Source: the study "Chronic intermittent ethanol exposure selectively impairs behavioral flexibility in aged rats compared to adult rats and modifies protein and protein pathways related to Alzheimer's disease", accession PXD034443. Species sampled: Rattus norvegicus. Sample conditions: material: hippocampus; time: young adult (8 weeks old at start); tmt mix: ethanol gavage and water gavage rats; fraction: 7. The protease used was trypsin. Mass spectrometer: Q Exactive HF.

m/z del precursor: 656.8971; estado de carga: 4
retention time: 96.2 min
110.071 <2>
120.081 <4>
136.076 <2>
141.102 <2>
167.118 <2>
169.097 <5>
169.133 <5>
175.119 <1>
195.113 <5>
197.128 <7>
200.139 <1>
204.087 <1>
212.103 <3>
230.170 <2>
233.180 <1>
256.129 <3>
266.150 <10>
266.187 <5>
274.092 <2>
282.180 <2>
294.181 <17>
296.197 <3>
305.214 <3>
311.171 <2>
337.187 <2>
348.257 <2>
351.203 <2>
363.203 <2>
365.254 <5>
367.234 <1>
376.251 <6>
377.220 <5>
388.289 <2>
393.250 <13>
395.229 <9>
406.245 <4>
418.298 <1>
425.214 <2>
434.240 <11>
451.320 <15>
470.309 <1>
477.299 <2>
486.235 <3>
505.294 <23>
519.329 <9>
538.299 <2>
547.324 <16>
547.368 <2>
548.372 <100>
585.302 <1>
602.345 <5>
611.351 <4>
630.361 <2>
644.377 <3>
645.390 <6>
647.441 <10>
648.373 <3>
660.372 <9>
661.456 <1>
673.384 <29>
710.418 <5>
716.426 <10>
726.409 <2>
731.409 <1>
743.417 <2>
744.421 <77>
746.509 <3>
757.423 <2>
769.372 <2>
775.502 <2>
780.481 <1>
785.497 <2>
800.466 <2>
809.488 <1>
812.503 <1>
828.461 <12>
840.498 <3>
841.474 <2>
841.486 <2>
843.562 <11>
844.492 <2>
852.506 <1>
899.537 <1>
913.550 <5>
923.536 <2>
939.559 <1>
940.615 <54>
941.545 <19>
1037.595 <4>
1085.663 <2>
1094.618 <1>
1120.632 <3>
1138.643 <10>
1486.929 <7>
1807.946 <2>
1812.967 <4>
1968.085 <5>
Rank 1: [+304.2071]-AEPAAPPVTPPAPALPPVVPK[+304.2071]
Confidence: 0.99
Close rivals: none close
Calculated mass: 2623.5598 Da; Mass error: -0.2 ppm; Intensity explained: 74%; Backbone bonds with an ion: 14 of 20; Precursor neutral mass: 2623.559 Da; Residues the ladder does not order: P7-V8, P10-L15
Fragment annotation:
- 141.10: PA-CO internal
- 167.12: PP-CO internal
- 169.10: PA internal
- 169.13: PV-CO internal
- 195.11: PP internal
- 197.13: PV internal
- 266.15: APP internal
- 282.18: PAL internal
- 294.18: PPV internal
- 296.20: PVV internal
- 305.21: whole tag
- 337.19: PAAP internal
- 348.26: a1
- 363.20: PPAP internal
- 376.25: b1
- 393.25: PPVV internal
- 395.23: PPVT internal
- 434.24: PAAPP internal
- 451.32: y1
- 477.30: a2
- 505.29: b2
- 547.32: PPAPAL internal
- 548.37: y2
- 602.35: b3
- 645.39: a4
- 647.44: y3
- 673.38: b4
- 716.43: a5
- 726.41: b5-H2O
- 744.42: b5
- 746.51: y4
- 841.47: b6
- 843.56: y5
- 940.62: y6
- 1037.60: b8
- 1120.63: b9-H2O
- 1138.64: b9
- 1486.93: y12